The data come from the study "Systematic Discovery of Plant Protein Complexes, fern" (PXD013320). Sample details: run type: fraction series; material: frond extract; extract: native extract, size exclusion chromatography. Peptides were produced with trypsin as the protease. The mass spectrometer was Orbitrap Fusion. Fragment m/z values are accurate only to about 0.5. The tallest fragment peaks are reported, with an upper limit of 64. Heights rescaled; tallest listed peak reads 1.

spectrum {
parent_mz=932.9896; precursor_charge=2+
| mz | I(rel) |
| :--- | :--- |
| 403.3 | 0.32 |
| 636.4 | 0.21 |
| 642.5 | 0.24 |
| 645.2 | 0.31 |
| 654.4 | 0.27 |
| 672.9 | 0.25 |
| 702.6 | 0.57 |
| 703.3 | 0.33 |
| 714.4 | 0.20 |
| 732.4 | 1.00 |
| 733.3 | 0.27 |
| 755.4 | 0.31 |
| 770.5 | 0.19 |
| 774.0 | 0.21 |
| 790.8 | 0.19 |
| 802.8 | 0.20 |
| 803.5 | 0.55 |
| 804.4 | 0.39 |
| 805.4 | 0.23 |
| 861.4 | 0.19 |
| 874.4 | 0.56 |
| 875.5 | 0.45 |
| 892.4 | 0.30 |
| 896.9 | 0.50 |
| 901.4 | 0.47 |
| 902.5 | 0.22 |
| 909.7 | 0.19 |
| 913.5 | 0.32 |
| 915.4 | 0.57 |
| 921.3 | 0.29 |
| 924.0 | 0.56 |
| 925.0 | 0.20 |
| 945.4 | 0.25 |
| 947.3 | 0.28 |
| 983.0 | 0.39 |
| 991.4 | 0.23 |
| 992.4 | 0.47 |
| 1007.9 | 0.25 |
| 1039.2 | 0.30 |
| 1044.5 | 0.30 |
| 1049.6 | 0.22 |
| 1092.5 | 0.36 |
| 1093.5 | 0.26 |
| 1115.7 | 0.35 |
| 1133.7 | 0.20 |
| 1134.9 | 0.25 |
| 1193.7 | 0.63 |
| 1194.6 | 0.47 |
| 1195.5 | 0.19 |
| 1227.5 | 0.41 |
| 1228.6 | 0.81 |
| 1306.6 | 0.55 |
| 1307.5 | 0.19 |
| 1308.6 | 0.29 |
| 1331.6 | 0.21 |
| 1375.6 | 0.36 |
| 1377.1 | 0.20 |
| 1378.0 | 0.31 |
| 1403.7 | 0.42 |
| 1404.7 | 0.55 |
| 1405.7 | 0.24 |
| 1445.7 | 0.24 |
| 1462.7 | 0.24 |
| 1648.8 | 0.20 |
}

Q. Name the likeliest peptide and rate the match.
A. TTLTAALTM(ox)AAASEIGGAAK (99%)

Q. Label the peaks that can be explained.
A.
mz,ion
732.4,y8
1193.7,y13
874.4,y10
924.0,p-H2O²⁺
1306.6,y14
803.5,y9
1194.6,y13 isotope
1092.5,y12
403.3,y5
645.2,y7
755.4,b8-H2O
1044.5,b11-H2O
654.4,b7-H2O
733.3,y8 isotope
1093.5,y12 isotope
945.4,y11
1462.7,b15
991.4,b10
1331.6,b14-H2O
1133.7,b12
714.4,y8-H2O
1307.5,y14 isotope

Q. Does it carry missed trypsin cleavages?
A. Missed sites: 0.